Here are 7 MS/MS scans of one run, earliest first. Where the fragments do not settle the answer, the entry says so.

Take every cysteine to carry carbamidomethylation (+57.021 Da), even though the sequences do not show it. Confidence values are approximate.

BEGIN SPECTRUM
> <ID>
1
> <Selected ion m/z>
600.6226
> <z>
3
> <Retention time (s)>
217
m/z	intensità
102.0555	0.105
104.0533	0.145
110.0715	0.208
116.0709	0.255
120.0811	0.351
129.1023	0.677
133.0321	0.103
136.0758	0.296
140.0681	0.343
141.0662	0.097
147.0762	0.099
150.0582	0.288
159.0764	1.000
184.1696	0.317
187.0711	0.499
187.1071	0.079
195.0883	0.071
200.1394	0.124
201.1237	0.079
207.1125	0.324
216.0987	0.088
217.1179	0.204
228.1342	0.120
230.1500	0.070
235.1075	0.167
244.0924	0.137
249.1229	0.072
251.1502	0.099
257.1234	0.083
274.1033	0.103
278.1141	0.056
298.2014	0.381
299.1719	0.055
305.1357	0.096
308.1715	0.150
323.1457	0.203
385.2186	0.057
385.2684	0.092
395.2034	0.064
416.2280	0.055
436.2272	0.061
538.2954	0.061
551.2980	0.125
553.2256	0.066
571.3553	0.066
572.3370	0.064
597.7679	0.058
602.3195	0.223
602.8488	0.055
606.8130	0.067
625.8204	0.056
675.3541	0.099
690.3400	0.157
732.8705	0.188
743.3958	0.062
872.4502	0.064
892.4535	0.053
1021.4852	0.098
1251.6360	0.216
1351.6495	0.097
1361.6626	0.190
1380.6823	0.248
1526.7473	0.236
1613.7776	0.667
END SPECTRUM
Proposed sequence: DASFETKESRKEELM
Reliability: secure, 98%
Alternatives: none close
Theoretical neutral mass: 1798.8407 Da | Cleavages seen: 7 of 14 | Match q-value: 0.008 | Protein: Destrin (Dstn, Q9R0P5)
Peak labels: 102.0555 = imm E | 104.0533 = imm M | 120.0811 = imm F | 150.0582 = y1 | 159.0764 = a2 | 187.0711 = b2 | 274.1033 = b3 | 625.8204 = y10 2+ | 690.3400 = y11 2+ | 892.4535 = y7 | 1021.4852 = y8 | 1361.6626 = y11-H2O | 1526.7473 = y12 | 1613.7776 = y13

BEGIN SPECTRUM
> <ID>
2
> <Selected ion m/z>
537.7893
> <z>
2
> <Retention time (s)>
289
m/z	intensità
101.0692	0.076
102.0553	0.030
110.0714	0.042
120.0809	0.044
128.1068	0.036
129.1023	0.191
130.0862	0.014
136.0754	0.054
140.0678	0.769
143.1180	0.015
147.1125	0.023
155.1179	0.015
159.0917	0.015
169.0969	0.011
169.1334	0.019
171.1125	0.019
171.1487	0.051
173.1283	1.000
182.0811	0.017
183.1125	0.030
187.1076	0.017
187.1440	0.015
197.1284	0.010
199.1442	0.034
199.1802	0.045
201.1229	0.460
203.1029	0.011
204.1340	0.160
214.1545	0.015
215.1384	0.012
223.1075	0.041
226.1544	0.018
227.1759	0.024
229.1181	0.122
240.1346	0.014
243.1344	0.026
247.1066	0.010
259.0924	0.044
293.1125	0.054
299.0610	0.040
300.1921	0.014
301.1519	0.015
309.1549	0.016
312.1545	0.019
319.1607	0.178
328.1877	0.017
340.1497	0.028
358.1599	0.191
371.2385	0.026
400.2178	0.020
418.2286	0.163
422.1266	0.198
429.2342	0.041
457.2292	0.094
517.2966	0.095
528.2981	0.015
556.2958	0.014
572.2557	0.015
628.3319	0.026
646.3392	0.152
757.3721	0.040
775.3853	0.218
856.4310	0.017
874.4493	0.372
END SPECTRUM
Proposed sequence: TVVEEVVDGK
Reliability: secure, 99%
Alternatives: none close
Theoretical neutral mass: 1073.5605 Da | Cleavages seen: 8 of 9 | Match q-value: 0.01 | Protein: Keratin, type I cytoskeletal 20 (Krt20, Q9D312)
Peak labels: 102.0553 = imm E | 129.1023 = y1-H2O | 130.0862 = y1-NH3 | 147.1125 = y1 | 171.1487 = int VV-CO | 173.1283 = a2 | 183.1125 = b2-H2O | 187.1076 = y2-NH3 | 199.1442 = int VV | 201.1229 = b2 | 204.1340 = y2 | 229.1181 = int VE | 259.0924 = int EE | 300.1921 = b3 | 301.1519 = y3-H2O | 319.1607 = y3 | 328.1877 = int VVE | 340.1497 = int VEE-H2O | 358.1599 = int VEE | 400.2178 = y4-H2O | 418.2286 = y4 | 429.2342 = b4 | 457.2292 = int VVEE | 517.2966 = y5 | 628.3319 = y6-H2O | 646.3392 = y6 | 757.3721 = y7-H2O | 775.3853 = y7 | 856.4310 = y8-H2O | 874.4493 = y8

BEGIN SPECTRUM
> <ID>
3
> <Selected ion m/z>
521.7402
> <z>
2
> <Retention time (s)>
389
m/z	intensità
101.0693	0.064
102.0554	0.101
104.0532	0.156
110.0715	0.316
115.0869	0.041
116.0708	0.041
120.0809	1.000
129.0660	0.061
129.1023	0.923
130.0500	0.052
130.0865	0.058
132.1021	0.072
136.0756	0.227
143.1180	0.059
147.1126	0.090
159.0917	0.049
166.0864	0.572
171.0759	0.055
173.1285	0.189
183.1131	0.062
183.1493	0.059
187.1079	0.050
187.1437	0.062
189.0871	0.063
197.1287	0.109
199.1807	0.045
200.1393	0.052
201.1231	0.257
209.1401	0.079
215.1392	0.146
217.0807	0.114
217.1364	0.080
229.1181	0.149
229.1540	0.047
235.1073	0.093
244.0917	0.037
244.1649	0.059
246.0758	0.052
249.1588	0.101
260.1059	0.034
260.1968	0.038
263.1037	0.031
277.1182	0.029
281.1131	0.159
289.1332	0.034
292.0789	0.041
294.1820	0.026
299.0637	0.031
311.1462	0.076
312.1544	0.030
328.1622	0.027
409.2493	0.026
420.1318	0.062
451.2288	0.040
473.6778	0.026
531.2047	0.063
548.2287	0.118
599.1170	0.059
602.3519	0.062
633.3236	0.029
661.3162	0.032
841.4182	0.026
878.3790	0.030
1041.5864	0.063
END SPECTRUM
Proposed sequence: KCMQLTDF
Reliability: probable, 90%
Alternatives: none close
Theoretical neutral mass: 1041.4623 Da | Cleavages seen: 5 of 7 | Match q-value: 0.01
Peak labels: 104.0532 = imm M | 120.0809 = imm F | 166.0864 = y1 | 263.1037 = y2-H2O | 281.1131 = y2 | 289.1332 = b2 | 531.2047 = b4-NH3 | 548.2287 = b4 | 633.3236 = a5 | 661.3162 = b5

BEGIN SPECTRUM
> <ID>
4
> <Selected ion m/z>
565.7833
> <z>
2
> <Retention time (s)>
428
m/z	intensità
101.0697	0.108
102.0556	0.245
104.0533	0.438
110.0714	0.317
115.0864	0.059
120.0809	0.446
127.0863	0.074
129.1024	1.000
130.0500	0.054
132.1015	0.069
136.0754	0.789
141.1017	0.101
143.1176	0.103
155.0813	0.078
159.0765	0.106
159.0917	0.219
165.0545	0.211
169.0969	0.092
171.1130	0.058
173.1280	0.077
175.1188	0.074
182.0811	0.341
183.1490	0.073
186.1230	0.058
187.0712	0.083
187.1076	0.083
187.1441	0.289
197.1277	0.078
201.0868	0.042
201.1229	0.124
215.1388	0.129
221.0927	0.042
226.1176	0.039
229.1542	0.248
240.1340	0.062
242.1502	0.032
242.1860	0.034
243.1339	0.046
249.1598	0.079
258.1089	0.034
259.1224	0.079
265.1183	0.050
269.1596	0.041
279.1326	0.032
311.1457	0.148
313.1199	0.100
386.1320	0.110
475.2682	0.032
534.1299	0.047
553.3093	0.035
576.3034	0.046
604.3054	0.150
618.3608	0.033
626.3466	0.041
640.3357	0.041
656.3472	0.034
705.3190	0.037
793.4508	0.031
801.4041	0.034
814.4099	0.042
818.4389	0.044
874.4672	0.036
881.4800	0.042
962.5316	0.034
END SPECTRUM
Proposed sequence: TLKQFAEMY
Reliability: favoured, 65%
Alternatives: anything else [outside chance, 35%]
Peak labels: 101.0697 = imm Q | 102.0556 = imm E | 104.0533 = imm M | 120.0809 = imm F | 136.0754 = imm Y | 182.0811 = y1 | 187.1441 = a2 | 197.1277 = b2-H2O | 215.1388 = b2 | 313.1199 = y2 | 475.2682 = int KQFA | 618.3608 = b5 | 818.4389 = b7

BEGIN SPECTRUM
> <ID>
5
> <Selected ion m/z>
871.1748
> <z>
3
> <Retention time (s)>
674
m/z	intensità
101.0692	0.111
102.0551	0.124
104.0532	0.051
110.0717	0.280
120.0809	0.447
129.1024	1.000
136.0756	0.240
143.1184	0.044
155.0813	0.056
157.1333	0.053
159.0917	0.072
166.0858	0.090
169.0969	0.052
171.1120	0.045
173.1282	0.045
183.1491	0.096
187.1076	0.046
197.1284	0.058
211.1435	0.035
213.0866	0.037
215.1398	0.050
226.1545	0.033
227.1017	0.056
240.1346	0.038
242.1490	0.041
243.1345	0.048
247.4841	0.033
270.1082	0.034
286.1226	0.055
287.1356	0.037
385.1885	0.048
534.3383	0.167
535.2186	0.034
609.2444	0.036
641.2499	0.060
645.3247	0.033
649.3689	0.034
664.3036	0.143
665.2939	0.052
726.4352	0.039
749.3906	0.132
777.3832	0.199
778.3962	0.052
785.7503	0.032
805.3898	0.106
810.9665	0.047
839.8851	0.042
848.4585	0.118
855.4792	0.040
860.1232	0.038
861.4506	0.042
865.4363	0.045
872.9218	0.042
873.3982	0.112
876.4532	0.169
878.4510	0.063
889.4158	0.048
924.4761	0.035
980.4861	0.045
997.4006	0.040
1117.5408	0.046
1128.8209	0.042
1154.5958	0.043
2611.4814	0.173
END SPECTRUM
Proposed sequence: unidentified

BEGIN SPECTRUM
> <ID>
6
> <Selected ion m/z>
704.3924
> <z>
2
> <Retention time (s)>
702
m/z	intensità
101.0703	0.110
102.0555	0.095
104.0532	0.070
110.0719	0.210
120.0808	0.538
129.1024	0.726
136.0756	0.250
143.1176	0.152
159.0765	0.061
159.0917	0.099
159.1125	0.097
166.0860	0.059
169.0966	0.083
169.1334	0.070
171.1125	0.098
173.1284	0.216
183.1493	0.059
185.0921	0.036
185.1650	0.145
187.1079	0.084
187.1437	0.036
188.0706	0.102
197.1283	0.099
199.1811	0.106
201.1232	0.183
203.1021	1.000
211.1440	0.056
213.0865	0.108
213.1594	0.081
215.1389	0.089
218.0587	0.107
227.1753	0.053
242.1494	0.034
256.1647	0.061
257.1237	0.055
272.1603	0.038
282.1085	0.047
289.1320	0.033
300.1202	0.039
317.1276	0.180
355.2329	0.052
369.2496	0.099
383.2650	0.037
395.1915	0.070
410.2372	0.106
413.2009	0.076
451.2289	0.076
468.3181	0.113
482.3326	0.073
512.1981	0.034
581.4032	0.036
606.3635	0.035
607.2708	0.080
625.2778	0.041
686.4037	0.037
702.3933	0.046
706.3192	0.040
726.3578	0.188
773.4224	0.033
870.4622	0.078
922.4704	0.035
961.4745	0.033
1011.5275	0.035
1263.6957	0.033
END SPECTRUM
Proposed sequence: LIGVVVPDPDSLPS
Reliability: favoured, 70%
Alternatives: anything else [outside chance, 30%]
Peak labels: 185.0921 = y2-H2O | 199.1811 = a2 | 203.1021 = y2 | 227.1753 = b2 | 383.2650 = b4 | 482.3326 = b5 | 581.4032 = b6

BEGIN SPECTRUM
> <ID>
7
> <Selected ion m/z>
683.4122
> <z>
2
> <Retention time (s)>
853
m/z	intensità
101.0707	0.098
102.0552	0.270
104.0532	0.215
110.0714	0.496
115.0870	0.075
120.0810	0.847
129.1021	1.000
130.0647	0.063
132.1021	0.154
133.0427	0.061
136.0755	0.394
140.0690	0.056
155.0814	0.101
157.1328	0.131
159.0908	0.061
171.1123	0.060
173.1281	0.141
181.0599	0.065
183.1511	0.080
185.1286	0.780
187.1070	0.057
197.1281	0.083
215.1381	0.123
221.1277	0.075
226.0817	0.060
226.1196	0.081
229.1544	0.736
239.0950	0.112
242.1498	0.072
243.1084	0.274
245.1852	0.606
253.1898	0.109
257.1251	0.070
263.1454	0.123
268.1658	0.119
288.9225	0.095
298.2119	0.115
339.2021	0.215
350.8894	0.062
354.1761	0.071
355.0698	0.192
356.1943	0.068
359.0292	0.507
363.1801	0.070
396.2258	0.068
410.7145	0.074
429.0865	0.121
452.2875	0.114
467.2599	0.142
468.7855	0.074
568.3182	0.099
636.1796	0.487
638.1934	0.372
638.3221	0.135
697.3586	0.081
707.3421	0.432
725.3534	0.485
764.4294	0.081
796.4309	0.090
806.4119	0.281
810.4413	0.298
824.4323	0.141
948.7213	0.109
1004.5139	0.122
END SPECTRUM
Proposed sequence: no confident match

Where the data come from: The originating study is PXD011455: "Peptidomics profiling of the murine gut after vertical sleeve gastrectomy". Sample source (organism): Mus musculus. Tissue homogenised in 6M guanidine HCl, proteins precipitated with 80% acetonitrile, HLB micro-elution SPE, reduction and alkylation; nano and normal flow LC-MS/MS on Ultimate 3000 with Q Exactive Plus, data-dependent acquisition, intact peptide search. Recorded for this sample: extract: 80% acetonitrile supernatant, HLB solid phase extraction, reduced and alkylated peptides. Data were acquired on peptides that had not been treated with a protease.